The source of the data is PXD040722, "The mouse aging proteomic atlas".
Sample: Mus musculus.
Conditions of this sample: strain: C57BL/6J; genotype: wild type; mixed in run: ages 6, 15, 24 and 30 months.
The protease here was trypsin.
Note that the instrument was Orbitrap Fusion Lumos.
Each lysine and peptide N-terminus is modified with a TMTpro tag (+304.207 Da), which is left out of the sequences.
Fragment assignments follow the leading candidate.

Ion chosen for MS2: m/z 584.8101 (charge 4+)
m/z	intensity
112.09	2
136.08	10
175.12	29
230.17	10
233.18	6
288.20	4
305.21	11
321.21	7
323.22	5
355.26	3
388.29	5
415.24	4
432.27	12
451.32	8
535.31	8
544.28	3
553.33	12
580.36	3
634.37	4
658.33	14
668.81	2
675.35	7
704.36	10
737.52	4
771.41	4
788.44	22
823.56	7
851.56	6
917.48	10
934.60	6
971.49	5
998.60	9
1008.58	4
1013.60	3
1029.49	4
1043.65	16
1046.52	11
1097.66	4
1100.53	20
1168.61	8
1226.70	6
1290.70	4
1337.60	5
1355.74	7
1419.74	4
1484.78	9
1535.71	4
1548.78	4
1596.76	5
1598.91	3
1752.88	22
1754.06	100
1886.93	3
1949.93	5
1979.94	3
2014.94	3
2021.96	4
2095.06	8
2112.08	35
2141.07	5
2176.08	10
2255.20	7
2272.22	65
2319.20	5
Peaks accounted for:
- y1, 175.12
- y6, 788.44
- y5-NH3, 658.33
- y3, 432.27
- intact tag, 305.21
- y8, 1046.52
- imm(Y), 136.08
- y7, 917.48
- b3, 998.60
- b7-CH4SO, 1484.78
- prec++, 1168.61
- y5, 675.35
- a2, 823.56
- b6-CH4SO, 1355.74
- b2, 851.56
- b5-CH4SO, 1226.70
- b3-CH4SO, 934.60
- y6-NH3, 771.41
- y3-NH3, 415.24
- b4-CH4SO, 1097.66
- b7, 1548.78
- y12-CH4SO, 1535.71
- b6, 1419.74
- y8-NH3, 1029.49
- b5, 1290.70
- b1, 737.52
- b10-H2O, 1886.93
- y4-NH3, 544.28
- imm(R-NH3), 112.09
Peptide candidates:
  KNM[Oxidation]YEEEINETRR, probability 0.99
Mods: oxidation on M3
Precursor mass error: +1.1 ppm
Intensity explained: 35%
Cleavages seen: 9 of 12
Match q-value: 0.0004
Neutral mass: 2335.211 Da